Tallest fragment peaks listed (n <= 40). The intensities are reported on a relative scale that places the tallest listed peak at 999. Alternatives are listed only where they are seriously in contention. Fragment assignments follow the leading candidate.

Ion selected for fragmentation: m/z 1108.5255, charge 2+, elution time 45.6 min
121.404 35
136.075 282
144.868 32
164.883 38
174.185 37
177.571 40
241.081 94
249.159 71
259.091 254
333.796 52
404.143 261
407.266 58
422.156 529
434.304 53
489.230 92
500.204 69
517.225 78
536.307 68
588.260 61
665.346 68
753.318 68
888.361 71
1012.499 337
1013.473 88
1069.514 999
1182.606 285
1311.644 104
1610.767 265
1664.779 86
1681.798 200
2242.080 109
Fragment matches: y3 +FLK (407.266) | y4 +E (536.307) | y5 +E (665.346) | y8 +PSY (1012.499) | y9 +G (1069.514) | y10 +I (1182.606) | y11 +E (1311.644) | y14 +GNQ (1610.767) | y15 +A (1681.798) | b2 +EE (259.091) | b3 +Y (422.156) | y15-NH3 (1664.779) | b2-H2O (241.081) | b3-H2O (404.143) | b4-H2O (517.225) | b5-H2O (588.260) | b8-NH3 (888.361) | imm Y (136.075)
ID: EEYIAGNQEIGPSYEEFLK, 99%
PTMs: none
Elemental formula: C100H146N22O35
Intensity explained: 84%
Bond coverage: 11 of 18
From protein: Centrosomal AT-AC splicing factor (CENATAC, Q86UT8)
Residues whose order the peaks leave open: G6-Q8, P12-Y14, F17-K19

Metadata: Biological source: Homo sapiens. Ion dissociation was performed by HCD.